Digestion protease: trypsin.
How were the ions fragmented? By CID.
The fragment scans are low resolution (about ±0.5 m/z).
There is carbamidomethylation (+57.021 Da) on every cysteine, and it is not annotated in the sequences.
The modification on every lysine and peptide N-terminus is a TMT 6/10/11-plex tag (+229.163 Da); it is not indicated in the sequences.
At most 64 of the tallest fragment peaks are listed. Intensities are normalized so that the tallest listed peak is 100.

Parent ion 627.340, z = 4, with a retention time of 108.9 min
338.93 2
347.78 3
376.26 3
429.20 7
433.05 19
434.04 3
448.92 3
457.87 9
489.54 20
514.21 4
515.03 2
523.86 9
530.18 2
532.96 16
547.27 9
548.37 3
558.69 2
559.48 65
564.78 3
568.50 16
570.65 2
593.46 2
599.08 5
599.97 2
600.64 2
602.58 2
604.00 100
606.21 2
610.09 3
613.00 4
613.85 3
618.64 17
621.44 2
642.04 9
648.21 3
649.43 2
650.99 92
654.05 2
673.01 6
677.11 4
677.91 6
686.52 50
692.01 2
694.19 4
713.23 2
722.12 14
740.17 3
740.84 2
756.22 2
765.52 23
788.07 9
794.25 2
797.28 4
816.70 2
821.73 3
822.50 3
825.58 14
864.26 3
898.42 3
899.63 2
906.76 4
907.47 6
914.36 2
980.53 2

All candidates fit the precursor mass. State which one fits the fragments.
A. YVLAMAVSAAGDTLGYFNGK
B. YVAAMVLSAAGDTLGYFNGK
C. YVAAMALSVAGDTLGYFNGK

Selected: B, YVAAMVLSAAGDTLGYFNGK. The b and y ion matches total 14 for A, 16 for B and 13 for C.

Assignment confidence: 0.99
Peak annotations: 376.26: y1, 433.05: y2, 434.04: y2 iso1, 457.87: y6^2, 532.96: b8^2, 547.27: y3, 548.37: y3 iso1, 568.50: b9^2, 604.00: b10^2, 650.99: y10^2, 686.52: y11^2, 694.19: y4, 722.12: y12^2, 765.52: y13^2, 788.07: b14-18^2, 825.58: b15^2, 864.26: b6